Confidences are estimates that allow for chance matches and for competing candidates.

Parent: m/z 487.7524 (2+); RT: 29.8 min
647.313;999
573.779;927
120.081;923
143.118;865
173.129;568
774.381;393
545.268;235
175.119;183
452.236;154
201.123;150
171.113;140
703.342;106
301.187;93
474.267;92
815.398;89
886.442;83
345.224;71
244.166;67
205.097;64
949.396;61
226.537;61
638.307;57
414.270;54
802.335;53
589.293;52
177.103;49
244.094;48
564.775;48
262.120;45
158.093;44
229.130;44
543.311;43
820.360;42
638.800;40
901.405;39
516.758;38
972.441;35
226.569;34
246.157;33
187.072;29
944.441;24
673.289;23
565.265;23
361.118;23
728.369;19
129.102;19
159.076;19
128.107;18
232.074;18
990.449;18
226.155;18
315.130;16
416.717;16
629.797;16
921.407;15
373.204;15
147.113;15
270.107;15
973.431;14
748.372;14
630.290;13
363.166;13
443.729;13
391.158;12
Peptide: SLAC[Carbamidomethyl]ELGPK, 99%
Modified residues: carbamidomethylation on C4
Chemical formula: C41H71N11O14S
Precursor error: -0.0 ppm
Intensity explained: 20%
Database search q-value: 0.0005
Protein match: NAD-binding protein (FOMPIDRAFT_85340, S8DQ72)
Peak assignments:
647.313;999 ?
573.779;927 ?
120.081;923 ?
143.118;865 ?
173.129;568 a2
774.381;393 y7
545.268;235 ?
175.119;183 ?
452.236;154 ?
201.123;150 b2
171.113;140 ?
703.342;106 y6
301.187;93 y3
474.267;92 ?
815.398;89 ?
886.442;83 ?
345.224;71 ?
244.166;67 y2
205.097;64 ?
949.396;61 ?
226.537;61 ?
638.307;57 ?
414.270;54 y4
802.335;53 ?
589.293;52 ?
177.103;49 ?
244.094;48 ?
564.775;48 ?
262.120;45 ?
158.093;44 ?
229.130;44 ?
543.311;43 y5
820.360;42 ?
638.800;40 ?
901.405;39 ?
516.758;38 ?
972.441;35 ?
226.569;34 ?
246.157;33 ?
187.072;29 ?
944.441;24 ?
673.289;23 ?
565.265;23 ?
361.118;23 ?
728.369;19 ?
129.102;19 y1-H2O
159.076;19 ?
128.107;18 ?
232.074;18 ?
990.449;18 ?
226.155;18 y2-H2O
315.130;16 ?
416.717;16 ?
629.797;16 ?
921.407;15 ?
373.204;15 ?
147.113;15 y1
270.107;15 ?
973.431;14 ?
748.372;14 ?
630.290;13 ?
363.166;13 ?
443.729;13 ?
391.158;12 ?

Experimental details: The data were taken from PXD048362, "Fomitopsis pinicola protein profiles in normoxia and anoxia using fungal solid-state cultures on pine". The sample originates from Fomitopsis pinicola. Enzyme used for proteolysis: trypsin. The data come from Orbitrap Exploris 480.